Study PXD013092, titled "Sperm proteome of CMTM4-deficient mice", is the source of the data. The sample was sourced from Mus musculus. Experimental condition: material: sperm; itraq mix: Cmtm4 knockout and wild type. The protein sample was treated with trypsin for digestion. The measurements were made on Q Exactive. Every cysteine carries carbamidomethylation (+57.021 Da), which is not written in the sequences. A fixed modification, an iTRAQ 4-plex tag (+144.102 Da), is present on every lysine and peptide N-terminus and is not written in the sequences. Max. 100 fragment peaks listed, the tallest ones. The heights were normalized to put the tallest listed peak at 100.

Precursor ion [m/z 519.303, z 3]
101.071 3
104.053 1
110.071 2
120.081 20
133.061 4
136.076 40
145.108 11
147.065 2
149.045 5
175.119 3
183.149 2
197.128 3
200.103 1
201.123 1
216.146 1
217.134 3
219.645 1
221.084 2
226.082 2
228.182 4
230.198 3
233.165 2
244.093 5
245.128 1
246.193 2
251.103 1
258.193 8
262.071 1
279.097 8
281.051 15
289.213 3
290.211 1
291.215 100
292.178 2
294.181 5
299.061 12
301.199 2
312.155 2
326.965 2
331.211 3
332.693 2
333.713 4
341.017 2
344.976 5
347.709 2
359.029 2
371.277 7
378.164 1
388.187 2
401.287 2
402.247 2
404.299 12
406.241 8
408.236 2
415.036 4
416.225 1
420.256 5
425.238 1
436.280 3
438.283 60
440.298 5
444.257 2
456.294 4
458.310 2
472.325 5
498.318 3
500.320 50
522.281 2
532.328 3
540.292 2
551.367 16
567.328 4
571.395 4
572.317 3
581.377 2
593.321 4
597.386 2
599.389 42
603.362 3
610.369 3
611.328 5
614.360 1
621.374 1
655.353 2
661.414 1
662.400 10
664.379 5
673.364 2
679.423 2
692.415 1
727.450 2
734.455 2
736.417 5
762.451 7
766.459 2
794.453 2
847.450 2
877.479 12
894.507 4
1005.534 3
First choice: LLEVYDQLFK - 99%
Backbone bonds with an ion: 9 of 9
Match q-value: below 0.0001
Residues the ladder does not order: none
Peaks accounted for: 101.07 [imm(Q)], 120.08 [imm(F)], 136.08 [imm(Y)], 145.11 [cleaved tag], 219.65 [y2++], 230.20 [a1+], 244.09 [internal-DQ], 251.10 [internal-YD-CO], 258.19 [b1+], 279.10 [internal-YD], 291.22 [y1+], 371.28 [b2+], 378.16 [internal-VYD], 438.28 [y2+], 472.33 [a3+], 500.32 [b3+], 551.37 [y3+], 571.40 [a4+], 581.38 [b4-H2O+], 593.32 [y8++], 599.39 [b4+], 661.41 [y4-H2O+], 662.40 [y4-NH3+], 679.42 [y4+], 734.46 [a5+], 762.45 [b5+], 794.45 [y5+], 877.48 [b6+], 1005.53 [b7+]